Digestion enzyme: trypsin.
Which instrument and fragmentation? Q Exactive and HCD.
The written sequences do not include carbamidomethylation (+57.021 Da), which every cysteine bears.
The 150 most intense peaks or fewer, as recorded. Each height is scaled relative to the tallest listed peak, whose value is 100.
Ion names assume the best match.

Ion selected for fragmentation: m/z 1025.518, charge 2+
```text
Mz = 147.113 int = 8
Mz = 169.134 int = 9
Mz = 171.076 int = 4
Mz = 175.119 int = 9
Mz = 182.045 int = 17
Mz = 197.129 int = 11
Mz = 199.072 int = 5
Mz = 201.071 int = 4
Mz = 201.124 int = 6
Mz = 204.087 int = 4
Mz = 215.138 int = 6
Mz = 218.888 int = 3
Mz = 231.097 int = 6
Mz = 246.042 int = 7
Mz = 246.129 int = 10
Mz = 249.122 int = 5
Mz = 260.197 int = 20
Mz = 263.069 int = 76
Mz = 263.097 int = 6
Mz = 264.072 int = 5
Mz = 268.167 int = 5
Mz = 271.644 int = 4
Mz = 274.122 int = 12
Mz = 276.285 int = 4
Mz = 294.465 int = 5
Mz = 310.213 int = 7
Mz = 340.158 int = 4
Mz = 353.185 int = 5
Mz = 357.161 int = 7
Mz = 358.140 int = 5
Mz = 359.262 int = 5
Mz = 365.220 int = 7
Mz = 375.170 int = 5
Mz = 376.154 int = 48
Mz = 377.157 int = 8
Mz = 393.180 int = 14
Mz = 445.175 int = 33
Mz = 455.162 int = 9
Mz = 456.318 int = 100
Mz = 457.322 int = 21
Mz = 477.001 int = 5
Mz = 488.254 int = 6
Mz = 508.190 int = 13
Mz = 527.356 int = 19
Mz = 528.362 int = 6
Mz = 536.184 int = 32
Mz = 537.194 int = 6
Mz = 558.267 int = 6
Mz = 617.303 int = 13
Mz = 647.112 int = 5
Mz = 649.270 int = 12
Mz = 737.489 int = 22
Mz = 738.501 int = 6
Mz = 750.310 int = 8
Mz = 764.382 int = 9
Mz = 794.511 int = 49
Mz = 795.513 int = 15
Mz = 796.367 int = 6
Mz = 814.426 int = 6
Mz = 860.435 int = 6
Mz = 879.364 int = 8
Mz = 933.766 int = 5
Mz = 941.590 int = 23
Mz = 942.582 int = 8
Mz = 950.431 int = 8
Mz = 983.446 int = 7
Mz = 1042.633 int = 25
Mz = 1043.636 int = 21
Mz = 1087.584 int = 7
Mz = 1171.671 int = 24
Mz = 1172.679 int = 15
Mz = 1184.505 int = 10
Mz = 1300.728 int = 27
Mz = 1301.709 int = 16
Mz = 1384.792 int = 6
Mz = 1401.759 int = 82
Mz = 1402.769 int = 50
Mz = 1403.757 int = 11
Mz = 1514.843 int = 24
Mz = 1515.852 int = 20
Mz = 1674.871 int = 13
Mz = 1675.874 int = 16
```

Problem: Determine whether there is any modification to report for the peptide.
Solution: Modified: yes (oxidation on M2).

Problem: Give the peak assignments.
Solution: y1 = 147.113, y2 = 260.197, y3 = 359.262, y4 = 456.318, y5 = 527.356, y7 = 737.489, y8 = 794.511, y9 = 941.590, y10 = 1042.633, y11 = 1171.671, y12 = 1300.728, y13 = 1401.759, y14 = 1514.843, y15 = 1674.871, b2 = 263.069, b3 = 376.154, b4 = 536.184, b5 = 649.270, b6 = 750.310, b7 = 879.364, b2-CH4SO = 199.072, b3-H2O = 358.140, a4 = 508.190, internal-PV-CO = 169.134, internal-PV = 197.129, internal-IT = 215.138, internal-TE = 231.097, internal-LC-CO = 246.129, internal-TF = 249.122, internal-GPL = 268.167, internal-LC = 274.122, internal-PVI = 310.213, internal-CIT-H2O = 357.161, internal-CIT = 375.170, internal-LCIT = 488.254, b2 isotope = 264.072, b3 isotope = 377.157, y4 isotope = 457.322, y5 isotope = 528.362, y8 isotope = 795.513, y10 isotope = 1043.636, y11 isotope = 1172.679, y13 isotope = 1402.769, y14 isotope = 1515.852, y15 isotope = 1675.874

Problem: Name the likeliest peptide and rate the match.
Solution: DM[Oxidation]LCITEETFGPLAPVIK (near certain)

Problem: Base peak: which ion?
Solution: m/z 456.318 is y4: the last 4 residues (PVIK), charge 1+.

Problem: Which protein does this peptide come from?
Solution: Succinate-semialdehyde dehydrogenase, mitochondrial (Aldh5a1, Q8BWF0), residues 419 to 436.